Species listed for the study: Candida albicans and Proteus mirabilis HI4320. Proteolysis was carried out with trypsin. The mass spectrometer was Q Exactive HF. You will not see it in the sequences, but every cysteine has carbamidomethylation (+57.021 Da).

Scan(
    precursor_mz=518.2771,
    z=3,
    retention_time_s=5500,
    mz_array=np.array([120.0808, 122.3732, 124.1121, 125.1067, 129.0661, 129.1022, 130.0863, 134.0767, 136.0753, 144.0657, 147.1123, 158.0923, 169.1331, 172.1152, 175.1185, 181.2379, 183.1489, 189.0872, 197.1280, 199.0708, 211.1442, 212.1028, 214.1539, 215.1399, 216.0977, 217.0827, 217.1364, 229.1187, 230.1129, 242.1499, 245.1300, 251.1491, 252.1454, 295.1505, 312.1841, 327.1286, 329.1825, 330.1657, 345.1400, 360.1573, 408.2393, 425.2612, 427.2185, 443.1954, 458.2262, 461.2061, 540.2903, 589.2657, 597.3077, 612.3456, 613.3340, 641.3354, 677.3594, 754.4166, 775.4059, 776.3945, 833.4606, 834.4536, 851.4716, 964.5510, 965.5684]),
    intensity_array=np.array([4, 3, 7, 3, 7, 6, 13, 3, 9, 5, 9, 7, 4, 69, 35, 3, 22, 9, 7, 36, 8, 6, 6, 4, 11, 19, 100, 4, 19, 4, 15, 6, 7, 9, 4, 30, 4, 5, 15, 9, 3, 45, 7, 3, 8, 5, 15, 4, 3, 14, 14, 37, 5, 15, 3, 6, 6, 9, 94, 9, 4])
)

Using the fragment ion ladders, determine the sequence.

Charge 3+ and m/z 518.2771 put the neutral mass of the precursor at 1551.809 Da.

y ladder, starting at 19.018 for water plus a proton, read from the C-terminus:
y1 175.1185: +156.1007 = R
y3 425.2612: +250.1427 = a gap consistent with H + L/I
y4 540.2903: +115.0291 = D
y5 641.3354: +101.0451 = T
y6 754.4166: +113.0812 = L/I
y7 851.4716: +97.0550 = P
y8 964.5510: +113.0794 = L/I
MH+ exceeds the last y ion by 588.27, corresponding to unidentified residues

Series: b; read from: N-terminus; start: a proton (1.007):
b2 245.1300: +244.1227 = a gap consistent with F + P, or L/I + M
b3 360.1573: +115.0273 = D
b4 461.2061: +101.0488 = T
b5 589.2657: +128.0596 = Q

These singly charged ions give only part of the sequence: <244.1227>DTQLPLTD<250.1427>R. Each L may be isoleucine.

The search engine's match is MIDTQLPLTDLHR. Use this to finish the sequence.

- MI: calculated 244.125, observed 244.1227
- LH: calculated 250.143, observed 250.1427
The whole peptide comes to 1551.808 Da, against 1551.809 measured.

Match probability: 0.99
Labelled peaks: y1 +R (175.1185) | y3 +LH (425.2612) | y4 +D (540.2903) | y5 +T (641.3354) | y6 +L (754.4166) | y7 +P (851.4716) | y8 +L (964.5510) | b2 +MI (245.1300) | b3 +D (360.1573) | b4 +T (461.2061) | b5 +Q (589.2657) | y1-NH3 (158.0923) | y2-NH3 (295.1505) | y3-NH3 (408.2393) | y7-H2O (833.4606) | y7-NH3 (834.4536) | b4-H2O (443.1954) | a2 (217.1364) | int LP-CO (183.1489) | int DT-CO (189.0872) | int LT-H2O (197.1280) | int DT-H2O (199.0708) | int LP (211.1442) | int TQ-H2O (212.1028) | int QL-CO (214.1539) | int LT (215.1399) | int DT (217.0827) | int ID (229.1187) | int TQ (230.1129) | int QL (242.1499) | int LH (251.1491) | int DTQ-H2O (327.1286) | int IDT (330.1657) | int DTQ (345.1400) | int PLTD (427.2185) | int IDTQ (458.2262) | int PLTDLH (677.3594)